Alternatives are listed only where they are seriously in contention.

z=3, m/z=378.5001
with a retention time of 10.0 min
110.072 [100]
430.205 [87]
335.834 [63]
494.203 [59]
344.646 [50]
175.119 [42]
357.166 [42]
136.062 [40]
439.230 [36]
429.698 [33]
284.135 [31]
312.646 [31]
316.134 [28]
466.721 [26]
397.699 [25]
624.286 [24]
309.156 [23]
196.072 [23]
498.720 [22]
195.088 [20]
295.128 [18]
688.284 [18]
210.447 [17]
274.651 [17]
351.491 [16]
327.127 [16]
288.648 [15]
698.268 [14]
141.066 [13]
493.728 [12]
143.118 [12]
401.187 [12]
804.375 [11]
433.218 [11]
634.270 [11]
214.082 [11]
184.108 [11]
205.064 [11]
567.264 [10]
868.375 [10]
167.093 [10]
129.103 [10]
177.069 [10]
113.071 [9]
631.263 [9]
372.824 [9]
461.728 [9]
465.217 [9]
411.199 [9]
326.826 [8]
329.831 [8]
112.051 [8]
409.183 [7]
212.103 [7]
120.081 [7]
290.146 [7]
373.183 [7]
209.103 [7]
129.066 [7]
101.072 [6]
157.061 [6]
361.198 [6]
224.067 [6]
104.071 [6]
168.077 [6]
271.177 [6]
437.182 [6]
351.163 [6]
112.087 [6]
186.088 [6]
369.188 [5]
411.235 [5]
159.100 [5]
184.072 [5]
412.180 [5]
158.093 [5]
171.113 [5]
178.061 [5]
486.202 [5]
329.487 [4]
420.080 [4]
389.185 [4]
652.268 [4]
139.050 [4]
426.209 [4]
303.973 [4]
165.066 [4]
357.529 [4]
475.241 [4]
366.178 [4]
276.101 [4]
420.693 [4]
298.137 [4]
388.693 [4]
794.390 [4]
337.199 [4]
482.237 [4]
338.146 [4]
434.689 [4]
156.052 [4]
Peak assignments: 175.119 is y1 +R | 290.146 is y2 +D | 437.182 is y3 +M[Oxidation] | 494.203 is y4 +G | 631.263 is y5 +H | 316.134 is y5^2 | 688.284 is y6 +G | 344.646 is y6^2 | 401.187 is y7^2 +L | 429.698 is y8^2 +G | 465.217 is y9^2 +A | 493.728 is y10^2 +G | 329.487 is y10^3 | 205.064 is b2 +M[Oxidation]G | 276.101 is b3 +A | 158.093 is y1-NH3 | 373.183 is y3-CH4SO | 430.205 is y4-CH4SO | 567.264 is y5-CH4SO | 284.135 is y5-CH4SO^2 | 624.286 is y6-CH4SO | 312.646 is y6-CH4SO^2 | 369.188 is y7-CH4SO^2 | 794.390 is y8-CH4SO | 397.699 is y8-CH4SO^2 | 420.693 is y8-H2O^2 | 433.218 is y9-CH4SO^2 | 461.728 is y10-CH4SO^2 | 141.066 is b2-CH4SO | 212.103 is b3-CH4SO | 439.230 is b6-CH4SO | 177.069 is a2 | 357.166 is precursor-CH4SO^3 | 372.824 is precursor-NH3^3 | 186.088 is internal-GAG | 110.072 is imm H | 112.087 is imm R-NH3
Top candidate: M[Oxidation]GAGLGHGM[Oxidation]DR [99%]
PTMs: oxidation on M1 and oxidation on M9
Elemental formula: C43H72N16O16S2
Theoretical neutral mass: 1132.4754 Da
Bonds covered: 10 of 10
Protein match: Heterogeneous nuclear ribonucleoprotein M (Hnrnpm, Q9D0E1)
Protein's organism: Mus musculus
Stretches of unproven order: none

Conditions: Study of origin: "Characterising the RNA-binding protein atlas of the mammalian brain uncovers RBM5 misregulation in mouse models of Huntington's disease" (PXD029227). Organism(s): Mus musculus. Conditions of this sample: material: brain hemisphere dissociated cells; genotype: wild type (R6/2 littermate); treatment: UV cross-linked (254 nm); extract: oligo(dT) pull-down of RNA-bound peptides; method: Q Exactive HF, C18 nanoLC, DDA. Proteins were digested with trypsin. Fragmented by HCD.